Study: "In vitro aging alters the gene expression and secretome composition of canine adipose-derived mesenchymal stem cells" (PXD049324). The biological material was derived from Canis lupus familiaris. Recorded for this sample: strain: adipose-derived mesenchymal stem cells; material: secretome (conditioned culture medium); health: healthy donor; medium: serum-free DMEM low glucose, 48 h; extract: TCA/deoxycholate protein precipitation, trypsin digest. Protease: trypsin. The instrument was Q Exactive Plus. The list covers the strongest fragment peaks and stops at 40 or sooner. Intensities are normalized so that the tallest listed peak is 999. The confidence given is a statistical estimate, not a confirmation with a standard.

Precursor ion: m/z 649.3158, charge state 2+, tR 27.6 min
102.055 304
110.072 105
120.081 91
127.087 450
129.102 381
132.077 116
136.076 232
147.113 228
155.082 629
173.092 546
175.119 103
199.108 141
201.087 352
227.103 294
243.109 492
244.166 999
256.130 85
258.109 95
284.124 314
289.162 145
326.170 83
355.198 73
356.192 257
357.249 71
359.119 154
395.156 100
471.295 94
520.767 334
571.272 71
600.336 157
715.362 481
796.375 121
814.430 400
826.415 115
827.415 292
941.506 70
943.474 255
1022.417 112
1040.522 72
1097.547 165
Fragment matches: {"y1": 147.113, "y2": 244.166, "y3": 357.249, "y4": 471.295, "y5": 600.336, "y6": 715.362, "y7": 814.430, "y8": 943.474, "y9": 1040.522, "y9^2+": 520.767, "y10": 1097.547, "b2": 201.087, "b3": 258.109, "y1-18": 129.102, "a2": 173.092, "internal GP-28": 127.087, "internal GP": 155.082, "internal PE-28": 199.108, "internal PE": 227.103, "internal EGP": 284.124, "internal PEV": 326.170, "internal DEN": 359.119, "immonium E": 102.055}
Assignment: AEGPEVDENLPK, 99%
Modifications: none; Chemical formula: C55H88N14O22; Theoretical neutral mass: 1296.6198 Da; Precursor error: -2.1 ppm; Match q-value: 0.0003; From protein: AHNAK nucleoprotein (AHNAK, A0A8C0MJ24); Position in protein: 2775-2786; Species: Canis lupus; Stretches of unproven order: A1-E2